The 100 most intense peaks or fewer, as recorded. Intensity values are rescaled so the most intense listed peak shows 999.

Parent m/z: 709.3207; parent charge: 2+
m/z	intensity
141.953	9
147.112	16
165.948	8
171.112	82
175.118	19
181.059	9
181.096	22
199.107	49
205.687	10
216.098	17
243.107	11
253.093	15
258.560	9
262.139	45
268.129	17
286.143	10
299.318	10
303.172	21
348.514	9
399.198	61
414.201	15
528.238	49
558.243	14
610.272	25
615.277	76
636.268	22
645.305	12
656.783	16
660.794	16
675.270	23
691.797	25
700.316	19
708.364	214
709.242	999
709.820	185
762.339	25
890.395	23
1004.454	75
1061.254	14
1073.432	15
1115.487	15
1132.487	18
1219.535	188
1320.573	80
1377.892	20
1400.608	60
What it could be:
1. PTSQNQFSEHDK - high
Elemental formula: C59H88N18O23
Precursor error: -0.1 ppm
Source protein: Tight junction protein 1 (TJP1, Q07157)
Precursor neutral mass: 1416.627 Da
Residues the ladder does not order: none
Fragment matches:
147.11 → y1
262.14 → y2
399.20 → y3
615.28 → y5
762.34 → y6
1004.45 → y8
1132.49 → y9
1219.54 → y10
610.27 → y10 2+
1320.57 → y11
660.79 → y11 2+
199.11 → b2
286.14 → b3
414.20 → b4
528.24 → b5
890.40 → b8
636.27 → b11 2+
1115.49 → y9-NH3
558.24 → y9-NH3 2+
181.10 → b2-H2O
268.13 → b3-H2O
171.11 → a2
700.32 → precursor-H2O 2+
216.10 → internal-SQ
243.11 → internal-QN
253.09 → internal-HD

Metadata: Organism(s): Homo sapiens. Conditions of this sample: strain: HCT116; material: cells; treatment: doxorubicin and biotin; dose: doxorubicin 1 µM; biotin 50 µM; time: 24 h; medium: McCoy's 5A with dialyzed FBS; extract: streptavidin enrichment of biotinylated proteins. The protein sample was treated with trypsin for digestion. Data acquired on Q Exactive. The software merged each recognised isotope cluster into one peak at charge 1.